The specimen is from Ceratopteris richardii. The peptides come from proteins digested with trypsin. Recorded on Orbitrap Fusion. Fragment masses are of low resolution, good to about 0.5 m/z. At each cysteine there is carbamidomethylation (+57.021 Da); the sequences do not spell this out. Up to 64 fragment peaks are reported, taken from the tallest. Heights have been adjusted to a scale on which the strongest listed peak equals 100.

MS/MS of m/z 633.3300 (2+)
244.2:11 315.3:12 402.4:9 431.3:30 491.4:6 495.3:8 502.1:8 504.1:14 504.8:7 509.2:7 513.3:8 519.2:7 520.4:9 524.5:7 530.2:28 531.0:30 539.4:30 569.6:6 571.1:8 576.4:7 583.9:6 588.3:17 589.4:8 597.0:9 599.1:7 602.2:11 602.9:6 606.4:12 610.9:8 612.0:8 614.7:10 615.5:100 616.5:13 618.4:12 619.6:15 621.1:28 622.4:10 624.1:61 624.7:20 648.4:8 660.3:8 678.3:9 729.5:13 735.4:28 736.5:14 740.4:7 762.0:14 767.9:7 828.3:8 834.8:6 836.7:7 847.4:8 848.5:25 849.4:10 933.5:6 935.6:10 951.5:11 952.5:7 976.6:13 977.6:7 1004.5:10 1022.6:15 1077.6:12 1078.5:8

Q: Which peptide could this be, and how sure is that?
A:
#1 TSTGALFWSAPK [99%]

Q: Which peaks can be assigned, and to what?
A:
* 244.2 = y2
* 315.3 = y3
* 402.4 = y4
* 513.3 = b6-H2O
* 539.4 = y10^2
* 588.3 = y5
* 589.4 = y5 13C
* 624.1 = prec-H2O^2
* 660.3 = b7-H2O
* 678.3 = b7
* 735.4 = y6
* 736.5 = y6 13C
* 848.5 = y7
* 849.4 = y7 13C
* 933.5 = b9-H2O
* 951.5 = b9
* 952.5 = b9 13C
* 976.6 = y9
* 977.6 = y9 13C
* 1004.5 = b10-H2O
* 1022.6 = b10
* 1077.6 = y10
* 1078.5 = y10 13C